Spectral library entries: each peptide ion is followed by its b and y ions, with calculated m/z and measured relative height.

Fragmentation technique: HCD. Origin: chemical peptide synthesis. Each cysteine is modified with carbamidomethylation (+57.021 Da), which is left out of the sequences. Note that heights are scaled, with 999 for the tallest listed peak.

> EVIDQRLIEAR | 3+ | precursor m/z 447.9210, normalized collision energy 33
175.119	100	y1
229.118	50	b2
246.156	320	y2
375.199	90	y3
379.238	40	y6^2
443.267	999	y7^2
488.283	70	y4
500.780	649	y8^2
548.803	20	b9^2
557.322	450	y9^2
601.367	80	y5
606.857	40	y10^2

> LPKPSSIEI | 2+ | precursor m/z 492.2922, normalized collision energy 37
132.102	999	y1
211.144	200	b2
261.145	75	y2
305.682	37	b6^2
339.239	287	b3
435.750	25	y8^2
610.356	649	b6
645.345	187	y6
723.440	537	b7
773.440	112	y7
852.483	300	b8
870.493	162	y8

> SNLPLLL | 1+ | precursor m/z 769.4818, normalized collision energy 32
202.082	679	b2
245.186	360	y2
315.166	410	b3
358.270	50	y3
412.219	290	b4
455.323	999	y4
525.303	310	b5
568.407	130	y5
638.387	230	b6

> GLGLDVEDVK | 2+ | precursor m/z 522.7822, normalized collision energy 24
147.113	30	y1
171.113	320	b2
228.134	190	b3
246.181	80	y2
341.218	70	b4
361.208	30	y3
409.219	10	y7^2
437.729	50	y8^2
456.245	30	b5
490.251	70	y4
494.271	30	y9^2
555.314	20	b6
589.319	110	y5
704.346	559	y6
799.383	20	b8
817.430	100	y7
874.452	999	y8